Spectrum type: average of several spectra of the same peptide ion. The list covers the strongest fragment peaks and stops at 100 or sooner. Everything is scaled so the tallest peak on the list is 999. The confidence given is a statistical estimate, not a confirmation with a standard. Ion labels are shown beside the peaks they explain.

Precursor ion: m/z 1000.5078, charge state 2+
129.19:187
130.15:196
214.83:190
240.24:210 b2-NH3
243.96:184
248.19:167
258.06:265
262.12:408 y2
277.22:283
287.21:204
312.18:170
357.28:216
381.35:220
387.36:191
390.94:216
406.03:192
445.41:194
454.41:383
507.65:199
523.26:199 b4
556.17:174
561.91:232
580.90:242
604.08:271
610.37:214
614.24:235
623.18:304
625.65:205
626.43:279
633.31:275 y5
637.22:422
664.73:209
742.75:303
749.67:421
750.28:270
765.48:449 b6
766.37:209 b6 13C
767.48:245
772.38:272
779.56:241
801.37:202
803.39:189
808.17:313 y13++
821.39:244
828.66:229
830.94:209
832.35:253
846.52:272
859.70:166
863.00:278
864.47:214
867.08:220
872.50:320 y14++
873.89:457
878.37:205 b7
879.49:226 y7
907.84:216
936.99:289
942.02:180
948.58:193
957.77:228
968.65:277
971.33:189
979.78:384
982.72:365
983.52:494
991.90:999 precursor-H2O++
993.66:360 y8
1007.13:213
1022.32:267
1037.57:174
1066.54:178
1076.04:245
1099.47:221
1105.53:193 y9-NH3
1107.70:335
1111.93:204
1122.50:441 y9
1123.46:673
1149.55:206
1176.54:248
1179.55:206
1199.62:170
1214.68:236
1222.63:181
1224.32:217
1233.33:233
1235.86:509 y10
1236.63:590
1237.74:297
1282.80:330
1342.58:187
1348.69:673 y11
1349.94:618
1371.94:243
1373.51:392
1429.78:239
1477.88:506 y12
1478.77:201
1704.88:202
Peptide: KQEHELIENVFELESR, probability 99%
PTMs: none
Protein match: Polyamine export protein (paeA, P0AE45)
Residues: 195-210
Species: Escherichia coli
Stretches of unproven order: K1-Q2, V10-F11, E12-E14, S15-R16

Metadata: Taxon: Escherichia coli. The spectra were recorded with HCD fragmentation. Expect fragment mass errors of up to 0.5 m/z.